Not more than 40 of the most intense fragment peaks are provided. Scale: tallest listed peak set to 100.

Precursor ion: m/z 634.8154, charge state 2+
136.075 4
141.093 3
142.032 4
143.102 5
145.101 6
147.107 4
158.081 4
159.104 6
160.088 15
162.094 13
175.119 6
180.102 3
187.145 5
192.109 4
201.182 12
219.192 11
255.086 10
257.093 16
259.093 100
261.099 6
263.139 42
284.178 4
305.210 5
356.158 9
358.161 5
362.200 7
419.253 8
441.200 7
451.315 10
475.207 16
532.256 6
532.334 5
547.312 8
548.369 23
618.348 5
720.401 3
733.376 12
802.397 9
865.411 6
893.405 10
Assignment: [+304.2054]-NQADC[+57.0215]IPF
ID confidence: near certain, 99%
PTMs: an iTRAQ 8-plex tag on the N-terminus and carbamidomethylation on C5
Precursor error: -0.9 ppm
Intensity explained: 22%
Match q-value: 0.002
Protein match: Myeloperoxidase (MPO, P05164)
Position in protein: 305-312
Protein's organism: Homo sapiens
Termini: one end was not made by the enzyme
Peaks accounted for: y2 263.139; b4 733.376; b5 893.405; b1 419.253; b2 547.312; a5 865.411; b3 618.348; tag ion 305.210

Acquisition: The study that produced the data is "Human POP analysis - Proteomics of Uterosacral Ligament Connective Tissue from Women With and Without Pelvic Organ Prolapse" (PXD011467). Taxonomy: Homo sapiens. The proteins were cleaved with trypsin. MS instrument: Q Exactive.